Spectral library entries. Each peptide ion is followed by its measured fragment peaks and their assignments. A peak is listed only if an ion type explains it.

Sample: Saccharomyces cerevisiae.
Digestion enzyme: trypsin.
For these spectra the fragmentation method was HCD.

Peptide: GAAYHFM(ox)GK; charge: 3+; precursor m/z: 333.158
101.071 = 100 a2
110.072 = 45 H immonium
115.087 = 14 int. AA-28
120.081 = 10 F immonium
129.066 = 32 b2
129.103 = 24 y1-18
130.087 = 10 y1-17
136.076 = 63 Y immonium
143.082 = 5 int. AA
147.114 = 11 y1
186.124 = 3 y2-18
204.136 = 14 y2
257.140 = 8 int. HF-28
273.137 = 3 int. YH-28
285.136 = 11 int. HF
286.154 = 26 y5-64^2
295.114 = 3 int. FM(ox)
301.131 = 12 int. YH
318.154 = 46 y5^2
351.169 = 12 y3
367.686 = 10 y6-64^2
372.169 = 13 int. AYH
399.685 = 16 y6^2
403.202 = 9 y7-64^2
434.240 = 21 y4-64
435.206 = 7 y7^2
498.241 = 28 y4
519.240 = 3 int. AYHF
571.303 = 19 y5-64
635.298 = 22 y5
734.364 = 4 y6-64
798.368 = 3 y6
Chance of being right: 99%

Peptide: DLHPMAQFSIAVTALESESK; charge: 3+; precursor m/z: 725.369
110.072 = 26 H immonium
120.081 = 100 F immonium
130.088 = 11 y1-17
147.114 = 10 y1
201.125 = 12 a2
234.146 = 12 y2
366.179 = 25 b3
397.192 = 10 b7^2
450.223 = 23 y4
505.238 = 30 b9-18^2
505.735 = 31 b9-17^2
514.231 = 21 b9^2
561.263 = 9 y5-18
561.783 = 12 b10-18^2
579.268 = 28 y5
665.322 = 23 b6
692.350 = 31 y6
763.390 = 48 y7
793.364 = 44 b7
864.435 = 68 y8
940.443 = 11 b8
963.504 = 39 y9
1009.460 = 53 b9-18
1027.476 = 40 b9
1034.549 = 34 y10
1211.608 = 20 b11
Chance of being right: 99%